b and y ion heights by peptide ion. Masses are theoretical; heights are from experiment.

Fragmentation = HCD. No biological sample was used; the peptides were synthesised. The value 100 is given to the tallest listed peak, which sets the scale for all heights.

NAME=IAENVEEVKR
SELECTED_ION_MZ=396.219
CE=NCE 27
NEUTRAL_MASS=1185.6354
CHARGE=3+
| ProductMz | INTENSITY | label |
| ---: | ---: | ---: |
| 175.12 | 16 | y1 |
| 185.13 | 22 | b2 |
| 201.64 | 3 | y3++ |
| 266.17 | 1 | y4++ |
| 303.21 | 11 | y2 |
| 314.17 | 1 | b3 |
| 330.69 | 4 | y5++ |
| 380.22 | 10 | y6++ |
| 402.28 | 16 | y3 |
| 428.21 | 2 | b4 |
| 437.24 | 35 | y7++ |
| 501.76 | 41 | y8++ |
| 506.77 | 1 | b9++ |
| 527.28 | 1 | b5 |
| 531.32 | 35 | y4 |
| 537.28 | 100 | y9++ |
| 660.37 | 81 | y5 |
| 759.44 | 28 | y6 |
| 873.48 | 30 | y7 |
| 884.44 | 4 | b8 |

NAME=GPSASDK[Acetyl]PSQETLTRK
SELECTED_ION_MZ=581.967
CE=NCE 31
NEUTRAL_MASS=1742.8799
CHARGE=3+
| ProductMz | INTENSITY | label |
| ---: | ---: | ---: |
| 147.11 | 4 | y1 |
| 155.08 | 32 | b2 |
| 242.11 | 22 | b3 |
| 303.21 | 5 | y2 |
| 309.70 | 5 | y5++ |
| 313.15 | 9 | b4 |
| 343.16 | 1 | b7++ |
| 374.22 | 2 | y6++ |
| 400.18 | 1 | b5 |
| 404.26 | 13 | y3 |
| 435.20 | 1 | b9++ |
| 481.77 | 3 | y8++ |
| 515.21 | 1 | b6 |
| 517.35 | 13 | y4 |
| 530.29 | 47 | y9++ |
| 615.35 | 58 | y10++ |
| 618.39 | 30 | y5 |
| 672.86 | 23 | y11++ |
| 685.32 | 10 | b7 |
| 716.38 | 73 | y12++ |
| 747.44 | 29 | y6 |
| 751.89 | 52 | y13++ |
| 795.41 | 100 | y14++ |
| 869.40 | 1 | b9 |
| 875.49 | 15 | y7 |
| 962.53 | 13 | y8 |
| 997.46 | 1 | b10 |
| 1059.58 | 80 | y9 |
| 1229.68 | 1 | y10 |

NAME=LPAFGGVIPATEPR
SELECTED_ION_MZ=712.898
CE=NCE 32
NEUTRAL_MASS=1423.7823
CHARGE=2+
| ProductMz | INTENSITY | label |
| ---: | ---: | ---: |
| 175.12 | 3 | y1 |
| 211.14 | 33 | b2 |
| 272.17 | 40 | y2 |
| 282.18 | 31 | b3 |
| 429.25 | 10 | b4 |
| 486.27 | 3 | b5 |
| 502.26 | 3 | y4 |
| 543.29 | 4 | b6 |
| 572.31 | 1 | y11++ |
| 573.30 | 3 | y5 |
| 642.36 | 27 | b7 |
| 656.36 | 27 | y13++ |
| 670.35 | 100 | y6 |
| 755.45 | 7 | b8 |
| 783.44 | 39 | y7 |
| 882.50 | 10 | y8 |
| 939.53 | 23 | y9 |
| 996.55 | 67 | y10 |
| 1143.62 | 39 | y11 |
| 1214.65 | 30 | y12 |
| 1311.71 | 3 | y13 |

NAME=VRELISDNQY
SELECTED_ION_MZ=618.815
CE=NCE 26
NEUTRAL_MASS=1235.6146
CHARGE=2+
| ProductMz | INTENSITY | label |
| ---: | ---: | ---: |
| 182.08 | 18 | y1 |
| 256.18 | 5 | b2 |
| 310.14 | 9 | y2 |
| 349.71 | 1 | b6++ |
| 385.22 | 3 | b3 |
| 407.23 | 3 | b7++ |
| 424.18 | 4 | y3 |
| 464.25 | 24 | b8++ |
| 498.30 | 22 | b4 |
| 528.28 | 35 | b9++ |
| 611.39 | 100 | b5 |
| 626.24 | 7 | y5 |
| 698.42 | 20 | b6 |
| 739.33 | 2 | y6 |
| 813.45 | 30 | b7 |
| 927.49 | 28 | b8 |
| 1055.55 | 19 | b9 |

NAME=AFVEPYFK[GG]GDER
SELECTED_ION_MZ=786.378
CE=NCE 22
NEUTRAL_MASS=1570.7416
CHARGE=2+
| ProductMz | INTENSITY | label |
| ---: | ---: | ---: |
| 175.12 | 2 | y1 |
| 219.11 | 20 | b2 |
| 304.16 | 10 | y2 |
| 318.18 | 25 | b3 |
| 447.22 | 25 | b4 |
| 476.21 | 9 | y4 |
| 544.28 | 2 | b5 |
| 563.27 | 53 | y8++ |
| 627.79 | 15 | y9++ |
| 677.33 | 22 | y10++ |
| 707.34 | 2 | b6 |
| 718.35 | 7 | y5 |
| 750.86 | 4 | y11++ |
| 854.41 | 2 | b7 |
| 865.42 | 6 | y6 |
| 1028.48 | 5 | y7 |
| 1096.55 | 5 | b8 |
| 1125.53 | 100 | y8 |
| 1254.57 | 22 | y9 |
| 1268.59 | 5 | b10 |
| 1353.64 | 6 | y10 |

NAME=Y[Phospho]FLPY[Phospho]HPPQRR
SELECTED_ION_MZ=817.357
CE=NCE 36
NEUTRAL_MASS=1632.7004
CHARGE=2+
| ProductMz | INTENSITY | label |
| ---: | ---: | ---: |
| 175.12 | 41 | y1 |
| 391.11 | 20 | b2 |
| 395.73 | 11 | y6++ |
| 504.19 | 7 | b3 |
| 556.33 | 13 | y4 |
| 565.77 | 93 | y8++ |
| 653.38 | 100 | y5 |
| 981.33 | 11 | b6 |
| 1130.53 | 11 | y8 |